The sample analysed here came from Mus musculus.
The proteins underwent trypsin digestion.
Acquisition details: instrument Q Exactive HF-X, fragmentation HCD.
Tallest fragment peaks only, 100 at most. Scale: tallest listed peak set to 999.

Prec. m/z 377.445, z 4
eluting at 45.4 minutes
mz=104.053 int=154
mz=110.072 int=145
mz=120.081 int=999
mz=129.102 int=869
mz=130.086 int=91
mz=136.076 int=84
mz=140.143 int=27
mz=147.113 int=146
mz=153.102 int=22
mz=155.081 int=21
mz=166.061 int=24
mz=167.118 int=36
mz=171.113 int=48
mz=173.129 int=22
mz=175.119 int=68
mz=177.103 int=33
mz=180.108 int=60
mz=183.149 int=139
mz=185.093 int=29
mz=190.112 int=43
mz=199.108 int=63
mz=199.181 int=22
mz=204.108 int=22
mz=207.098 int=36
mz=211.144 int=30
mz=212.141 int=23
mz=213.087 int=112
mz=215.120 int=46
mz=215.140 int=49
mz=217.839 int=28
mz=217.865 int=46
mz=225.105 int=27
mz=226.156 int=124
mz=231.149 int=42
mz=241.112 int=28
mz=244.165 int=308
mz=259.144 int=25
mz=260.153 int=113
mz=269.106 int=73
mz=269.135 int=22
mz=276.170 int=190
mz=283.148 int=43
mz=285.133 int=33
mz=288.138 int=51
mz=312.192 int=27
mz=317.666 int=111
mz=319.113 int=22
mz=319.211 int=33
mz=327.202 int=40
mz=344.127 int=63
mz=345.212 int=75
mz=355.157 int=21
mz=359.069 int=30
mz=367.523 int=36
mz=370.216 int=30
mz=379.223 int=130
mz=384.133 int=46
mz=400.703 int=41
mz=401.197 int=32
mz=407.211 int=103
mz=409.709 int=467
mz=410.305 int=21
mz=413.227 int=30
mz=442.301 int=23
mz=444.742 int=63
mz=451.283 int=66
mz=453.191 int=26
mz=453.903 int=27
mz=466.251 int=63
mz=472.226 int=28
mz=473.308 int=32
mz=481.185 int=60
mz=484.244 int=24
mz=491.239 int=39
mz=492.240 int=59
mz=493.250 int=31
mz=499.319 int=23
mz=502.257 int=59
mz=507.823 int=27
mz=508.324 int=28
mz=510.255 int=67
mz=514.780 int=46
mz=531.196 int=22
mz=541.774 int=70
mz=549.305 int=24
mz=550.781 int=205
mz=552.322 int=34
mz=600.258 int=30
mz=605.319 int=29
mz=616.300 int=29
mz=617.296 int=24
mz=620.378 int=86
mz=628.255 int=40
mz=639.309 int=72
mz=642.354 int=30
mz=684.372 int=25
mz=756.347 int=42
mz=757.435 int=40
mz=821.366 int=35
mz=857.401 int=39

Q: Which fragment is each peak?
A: imm M 104.053, imm H 110.072, imm F 120.081, y1-H2O 129.102, y1-NH3 130.086, y1 147.113, internal-TP-CO 171.113, internal-PD-CO 185.093, internal-TP 199.108, b3^2 204.108, internal-PD 213.087, y2-H2O 226.156, internal-MH-CO 241.112, y2 244.165, b2-NH3 259.144, internal-MH 269.106, b2 276.170, internal-HF 285.133, y3-H2O 327.202, internal-MPD 344.127, y3 345.212, y9^3 367.523, y6-H2O^2 370.216, y6^2 379.223, internal-DMH 384.133, b3 407.211, internal-HFK 413.227, y7^2 444.742, y11^3 453.903, internal-KMPD 472.226, y4 473.308, internal-PDMH 481.185, y8-H2O^2 493.250, y8^2 502.257, y9-H2O^2 541.774, y9^2 550.781, y10^2 616.300, y5 620.378, internal-PDMHF 628.255, internal-PDMHFK 756.347, y6 757.435

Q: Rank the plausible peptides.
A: {"FKMPDMHFKTPK": "99%"}

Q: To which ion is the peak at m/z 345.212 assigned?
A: The identity of the m/z 345.212 peak is y3: the last 3 residues (TPK), charge 1+.

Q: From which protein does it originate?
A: AHNAK nucleoprotein (Ahnak, E9Q616), residues 1753 to 1764.